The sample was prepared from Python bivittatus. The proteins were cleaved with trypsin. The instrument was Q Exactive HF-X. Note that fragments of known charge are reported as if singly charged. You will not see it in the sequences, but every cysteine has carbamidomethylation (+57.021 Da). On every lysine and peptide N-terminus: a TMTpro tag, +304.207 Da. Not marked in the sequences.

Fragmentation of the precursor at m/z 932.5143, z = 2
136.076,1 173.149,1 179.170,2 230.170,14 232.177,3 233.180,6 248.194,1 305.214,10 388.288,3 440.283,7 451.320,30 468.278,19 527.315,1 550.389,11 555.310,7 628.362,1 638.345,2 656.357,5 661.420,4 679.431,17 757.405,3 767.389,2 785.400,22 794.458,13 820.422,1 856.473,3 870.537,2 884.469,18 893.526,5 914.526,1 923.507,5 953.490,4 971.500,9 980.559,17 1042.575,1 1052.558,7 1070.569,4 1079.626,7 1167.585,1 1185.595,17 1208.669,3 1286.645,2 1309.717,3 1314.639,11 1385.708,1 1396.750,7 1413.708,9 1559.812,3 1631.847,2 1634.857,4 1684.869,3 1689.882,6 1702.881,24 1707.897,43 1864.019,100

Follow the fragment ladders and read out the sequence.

Precursor m/z = 932.5143, charge = 2+, neutral mass = 1863.014 Da.

y series, C-terminal residue first, counted from water plus a proton (19.018):
y1 451.320: +432.302 = K(+304.21)
y2 550.389: +99.069 = V
y3 679.431: +129.042 = E
y4 794.458: +115.027 = D
y5 893.526: +99.068 = V
y6 980.559: +87.033 = S
y7 1079.626: +99.067 = V
y8 1208.669: +129.043 = E
y9 1309.717: +101.048 = T
y10 1396.750: +87.033 = S
Step from the last y ion to MH+: 467.27 = Y with the terminal +304.21

The b series is read from the N-terminus and starts from a proton (1.007):
b1 468.278: +467.271 = Y with the terminal +304.21
b2 555.310: +87.032 = S
b3 656.357: +101.047 = T
b4 785.400: +129.043 = E
b5 884.469: +99.069 = V
b6 971.500: +87.031 = S
b7 1070.569: +99.069 = V
b8 1185.595: +115.026 = D
b9 1314.639: +129.044 = E
b10 1413.708: +99.069 = V
The gap from the last b ion to the whole peptide (MH+, less water) is 432.30, which corresponds to K(+304.21)

Assigned peptide YSTEVSVDEVK, theoretical mass 1863.012 Da.

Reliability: 0.99
Peaks accounted for: [(136.076, "Imm-Y"), (305.214, "cleaved tag"), (440.283, "a1"), (451.320, "y1"), (468.278, "b1"), (527.315, "a2"), (550.389, "y2"), (555.310, "b2"), (628.362, "a3"), (638.345, "b3-H2O"), (656.357, "b3"), (661.420, "y3-H2O"), (679.431, "y3"), (757.405, "a4"), (767.389, "b4-H2O"), (785.400, "b4"), (794.458, "y4"), (856.473, "a5"), (884.469, "b5"), (893.526, "y5"), (923.507, "precursor-H2O 2+"), (953.490, "b6-H2O"), (971.500, "b6"), (980.559, "y6"), (1042.575, "a7"), (1052.558, "b7-H2O"), (1070.569, "b7"), (1079.626, "y7"), (1167.585, "b8-H2O"), (1185.595, "b8"), (1208.669, "y8"), (1286.645, "a9"), (1309.717, "y9"), (1314.639, "b9"), (1385.708, "a10"), (1396.750, "y10"), (1413.708, "b10"), (1864.019, "precursor")]